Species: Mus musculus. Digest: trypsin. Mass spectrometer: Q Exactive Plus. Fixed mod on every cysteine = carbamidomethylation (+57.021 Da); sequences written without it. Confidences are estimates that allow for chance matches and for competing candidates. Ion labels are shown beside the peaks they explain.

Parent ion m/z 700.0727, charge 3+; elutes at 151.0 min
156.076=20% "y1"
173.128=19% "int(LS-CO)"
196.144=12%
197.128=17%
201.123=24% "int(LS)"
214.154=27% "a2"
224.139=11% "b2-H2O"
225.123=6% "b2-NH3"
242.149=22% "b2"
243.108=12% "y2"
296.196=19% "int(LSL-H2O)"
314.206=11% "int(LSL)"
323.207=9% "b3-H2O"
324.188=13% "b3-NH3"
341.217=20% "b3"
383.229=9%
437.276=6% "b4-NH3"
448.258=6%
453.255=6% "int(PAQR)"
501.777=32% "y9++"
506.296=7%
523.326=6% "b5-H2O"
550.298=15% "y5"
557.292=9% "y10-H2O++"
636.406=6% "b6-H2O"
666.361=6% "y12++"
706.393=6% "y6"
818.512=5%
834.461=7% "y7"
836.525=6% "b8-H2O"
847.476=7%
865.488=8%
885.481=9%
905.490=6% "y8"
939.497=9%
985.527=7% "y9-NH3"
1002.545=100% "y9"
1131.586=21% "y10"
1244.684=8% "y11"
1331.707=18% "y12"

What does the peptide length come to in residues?
19 residues long.

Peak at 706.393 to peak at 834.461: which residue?
A gap of 128.068 fits glutamine (Q), residue mass 128.059.

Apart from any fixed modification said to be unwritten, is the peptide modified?
None.

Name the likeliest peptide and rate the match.
QLVLSLLSLEPAQRPPLSH
Match probability: 99%

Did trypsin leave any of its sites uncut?
It has none.

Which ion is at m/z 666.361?
For m/z 666.361, the assignment is y12++: the last 12 residues (SLEPAQRPPLSH), charge 2+.

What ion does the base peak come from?
Ion: y9. m/z: 1002.545. Corresponds to the last 9 residues (PAQRPPLSH), charge 1+.